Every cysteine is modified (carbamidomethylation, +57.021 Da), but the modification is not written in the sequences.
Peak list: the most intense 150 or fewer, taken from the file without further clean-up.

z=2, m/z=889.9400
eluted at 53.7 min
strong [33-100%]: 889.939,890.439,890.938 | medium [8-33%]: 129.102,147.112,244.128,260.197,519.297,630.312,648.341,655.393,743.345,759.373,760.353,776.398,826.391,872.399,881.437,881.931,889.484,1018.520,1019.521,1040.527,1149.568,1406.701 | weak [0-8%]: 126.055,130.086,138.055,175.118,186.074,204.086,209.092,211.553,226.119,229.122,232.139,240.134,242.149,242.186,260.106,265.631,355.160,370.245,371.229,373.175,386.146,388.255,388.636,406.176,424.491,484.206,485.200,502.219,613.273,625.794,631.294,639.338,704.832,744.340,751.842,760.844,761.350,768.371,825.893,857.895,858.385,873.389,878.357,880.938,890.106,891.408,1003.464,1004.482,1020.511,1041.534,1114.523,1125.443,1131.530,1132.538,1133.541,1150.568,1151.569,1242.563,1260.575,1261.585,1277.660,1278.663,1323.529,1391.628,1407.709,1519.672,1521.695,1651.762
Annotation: y1+ at 147.112; y2+ at 260.197; y3+ at 388.255; y4+ at 519.297; y5+ at 648.341; y6+ at 776.398; y8+ at 1018.520; y9+ at 1149.568; y10+ at 1277.660; y10++ at 639.338; y11+ at 1406.701; y12++ at 768.371; y13++ at 825.893; b2+ at 244.128; b3+ at 373.175; b4+ at 502.219; b5+ at 630.312; b8+ at 1003.464; b9+ at 1131.530; b10+ at 1260.575; b11+ at 1391.628; b12+ at 1519.672; b12++ at 760.353; y1-H2O+ at 129.102; y1-NH3+ at 130.086; y2-H2O+ at 242.186; y3-H2O+ at 370.245; y3-NH3+ at 371.229; y6-NH3+ at 759.373; b2-H2O+ at 226.119; b3-H2O+ at 355.160; b4-H2O+ at 484.206; b5-NH3+ at 613.273; b6-H2O+ at 743.345; b7-H2O+ at 872.399; b9-NH3+ at 1114.523; b10-H2O+ at 1242.563; b12-NH3++ at 751.842; precursor-H2O++ at 880.938; precursor-NH3++ at 881.437; precursor++ at 889.939; internal-IQ at 242.149; internal-MQ at 260.106; y13++ 13C at 826.391; precursor-NH3++ 13C at 881.931; precursor++ 13C at 890.439; precursor++ 13C2 at 890.938; y8+ 13C at 1019.521; b9+ 13C at 1132.538; b9+ 13C2 at 1133.541; y9+ 13C at 1150.568; y9+ 13C2 at 1151.569; b10+ 13C at 1261.585; y10+ 13C at 1278.663; y11+ 13C at 1407.709
Peptide matches:
* KDEEKMEIQEMQLK | 50%
* KDEEKMELQEMQLK | 50%
Mass alone cannot separate the I and L versions.
Neutral mass: 1777.865 Da

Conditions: Sampled organism(s): Homo sapiens. The sample: material: saphenous vein tissue; clinical group: varicose vein; extract: 4 M guanidine hydrochloride extract. The data were collected using HCD fragmentation.